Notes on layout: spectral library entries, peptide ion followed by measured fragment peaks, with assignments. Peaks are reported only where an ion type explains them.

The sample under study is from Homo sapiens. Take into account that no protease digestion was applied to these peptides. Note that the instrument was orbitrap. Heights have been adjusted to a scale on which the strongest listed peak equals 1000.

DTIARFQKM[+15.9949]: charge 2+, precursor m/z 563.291
86.097=1000 imm(L/I)
166.053=718 y1
832.433=551 b7
189.087=460 a2
796.413=406 y6
84.082=396 imm(K-NH3)
217.083=342 b2
732.412=308 y6-CH4SO
960.531=304 b8
294.148=298 y2
312.156=195 b3-H2O
804.433=181 a7
845.495=157 y7-CH4SO
102.055=139 y1-CH4SO
909.499=125 y7
120.081=123 imm(F)
84.045=119 imm(Q-NH3)
557.303=114 b5
230.151=110 y2-CH4SO
199.072=105 b2-H2O
101.072=88 imm(Q)
779.389=57 y6-NH3
330.168=56 b3
704.371=54 b6
560.333=49 int. RFQK
725.375=49 y5
ID confidence: very high, 99%

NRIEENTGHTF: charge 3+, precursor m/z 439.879
513.277=1000 b4
120.081=865 imm(F)
102.055=821 imm(E)
110.072=800 imm(H)
271.151=704 b2
642.323=515 b5
384.235=490 b3
254.125=456 b2-NH3
195.089=291 int. GH
756.362=277 b6
296.136=251 int. TGH
485.284=234 a4
166.086=224 y1
461.216=173 y4
562.260=154 y5
443.202=149 y4-H2O
356.243=142 a3
267.134=120 y2
386.181=118 y3-H2O
278.123=116 int. TGH-H2O
404.192=107 y3
544.251=105 y5-H2O
397.183=85 int. TGHT
496.252=78 b4-NH3
239.114=73 int. HT
167.092=66 int. GH-CO
658.289=66 y6-H2O
676.301=59 y6
ID confidence: very high, 99%